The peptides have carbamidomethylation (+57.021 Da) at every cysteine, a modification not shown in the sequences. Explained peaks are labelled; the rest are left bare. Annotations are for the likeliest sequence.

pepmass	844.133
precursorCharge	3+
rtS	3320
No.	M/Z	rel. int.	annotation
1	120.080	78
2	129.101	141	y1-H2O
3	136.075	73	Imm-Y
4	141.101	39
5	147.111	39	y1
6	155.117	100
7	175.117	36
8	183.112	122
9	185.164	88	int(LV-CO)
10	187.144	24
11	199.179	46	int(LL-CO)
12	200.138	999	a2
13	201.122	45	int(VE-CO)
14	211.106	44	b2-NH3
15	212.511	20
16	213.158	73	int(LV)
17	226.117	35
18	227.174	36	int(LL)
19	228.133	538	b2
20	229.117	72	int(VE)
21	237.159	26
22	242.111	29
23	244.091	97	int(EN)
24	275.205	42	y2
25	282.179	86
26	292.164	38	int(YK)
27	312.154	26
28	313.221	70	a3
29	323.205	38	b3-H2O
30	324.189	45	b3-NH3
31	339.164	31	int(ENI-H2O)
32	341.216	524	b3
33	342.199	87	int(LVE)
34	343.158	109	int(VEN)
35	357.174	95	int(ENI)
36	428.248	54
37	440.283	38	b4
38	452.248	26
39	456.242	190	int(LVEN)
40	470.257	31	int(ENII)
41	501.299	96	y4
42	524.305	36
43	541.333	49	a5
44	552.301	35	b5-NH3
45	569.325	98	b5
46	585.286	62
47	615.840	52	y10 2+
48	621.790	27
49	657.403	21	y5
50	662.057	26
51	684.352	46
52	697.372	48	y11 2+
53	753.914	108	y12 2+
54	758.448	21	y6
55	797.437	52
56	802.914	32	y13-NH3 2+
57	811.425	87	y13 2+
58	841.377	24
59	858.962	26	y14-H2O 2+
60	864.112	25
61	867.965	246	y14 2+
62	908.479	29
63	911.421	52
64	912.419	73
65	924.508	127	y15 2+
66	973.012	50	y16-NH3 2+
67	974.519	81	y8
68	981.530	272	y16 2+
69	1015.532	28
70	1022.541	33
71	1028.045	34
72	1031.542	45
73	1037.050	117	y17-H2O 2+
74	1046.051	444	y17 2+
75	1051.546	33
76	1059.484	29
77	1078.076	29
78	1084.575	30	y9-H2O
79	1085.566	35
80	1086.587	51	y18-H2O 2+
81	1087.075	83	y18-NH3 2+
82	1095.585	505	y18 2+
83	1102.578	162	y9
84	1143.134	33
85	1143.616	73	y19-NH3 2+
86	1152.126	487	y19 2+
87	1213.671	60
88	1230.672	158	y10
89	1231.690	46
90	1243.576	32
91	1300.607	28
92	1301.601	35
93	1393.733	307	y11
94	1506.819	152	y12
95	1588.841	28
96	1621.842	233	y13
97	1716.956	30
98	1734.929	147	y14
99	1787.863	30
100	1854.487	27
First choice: NLLVENIIDIYKQESTRPEKK (confident)
PTMs: none; Formula: C112H188N30O36; Matched intensity: 82%; Protein match: Tripartite motif-containing protein 55 (TRIM55, Q9BYV6); Position in protein: 98-118; Taxon: Homo sapiens; Measured neutral mass: 2529.377 Da; Residues the ladder does not order: N1-L2, E14-S15, P18-E19

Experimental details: This one is from Homo sapiens. Sample conditions: clinical group: histologically normal; time: fetal; material: heart; extract: basic reversed-phase peptide fractionation; method: basic reversed-phase fractionation, LTQ Orbitrap Elite; fraction: 18. The peptides result from digestion with trypsin. MS/MS fragmentation: HCD.